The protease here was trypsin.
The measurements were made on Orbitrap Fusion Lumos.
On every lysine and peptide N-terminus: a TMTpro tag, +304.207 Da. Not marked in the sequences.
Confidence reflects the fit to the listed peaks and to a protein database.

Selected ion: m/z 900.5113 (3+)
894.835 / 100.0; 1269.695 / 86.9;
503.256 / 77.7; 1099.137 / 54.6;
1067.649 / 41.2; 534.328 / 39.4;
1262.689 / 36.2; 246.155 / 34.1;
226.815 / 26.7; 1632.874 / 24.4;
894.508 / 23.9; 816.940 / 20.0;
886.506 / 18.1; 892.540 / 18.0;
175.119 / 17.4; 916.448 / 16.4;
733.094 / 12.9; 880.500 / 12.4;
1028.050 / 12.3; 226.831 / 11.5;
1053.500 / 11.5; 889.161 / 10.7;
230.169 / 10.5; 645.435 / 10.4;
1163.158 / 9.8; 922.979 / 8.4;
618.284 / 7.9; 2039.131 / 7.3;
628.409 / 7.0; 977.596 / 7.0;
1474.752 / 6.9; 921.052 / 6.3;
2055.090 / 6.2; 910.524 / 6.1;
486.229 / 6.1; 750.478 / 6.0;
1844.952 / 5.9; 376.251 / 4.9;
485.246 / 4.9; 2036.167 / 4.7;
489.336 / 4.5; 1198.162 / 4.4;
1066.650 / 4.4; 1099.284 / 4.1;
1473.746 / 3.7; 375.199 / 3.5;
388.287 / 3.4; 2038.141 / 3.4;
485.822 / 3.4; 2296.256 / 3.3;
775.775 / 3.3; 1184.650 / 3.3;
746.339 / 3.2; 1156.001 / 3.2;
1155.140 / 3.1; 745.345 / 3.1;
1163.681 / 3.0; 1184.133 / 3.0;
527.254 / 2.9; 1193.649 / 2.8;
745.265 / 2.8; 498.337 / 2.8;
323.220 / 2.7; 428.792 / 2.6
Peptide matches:
- ALRPLPDKFHGLQDQEAR, 99%
Calculated mass: 2698.5164 Da | Error: -1.6 ppm | Order not fixed by the main ion series: P4-L5, P6-D7
Annotated peaks: 175.12 y1, 246.16 y2, 323.22 b3^2, 375.20 y3, 376.25 b1, 485.25 y4-H2O, 486.23 y4-NH3, 489.34 b2, 503.26 y4, 527.25 y9^2, 534.33 b7^2, 618.28 y5, 628.41 b3-NH3, 645.44 b3, 746.34 y6, 750.48 b8^2, 816.94 y11^2, 892.54 b10^2, 894.51 prec-H2O^3, 894.84 prec-NH3^3, 916.45 y8, 921.05 b11^2, 922.98 y13^2, 977.60 b12^2, 1028.05 y15^2, 1053.50 y9, 1067.65 b7, 1099.14 b14^2, 1163.16 b15^2, 1632.87 y11, 1844.95 y13, 2055.09 y15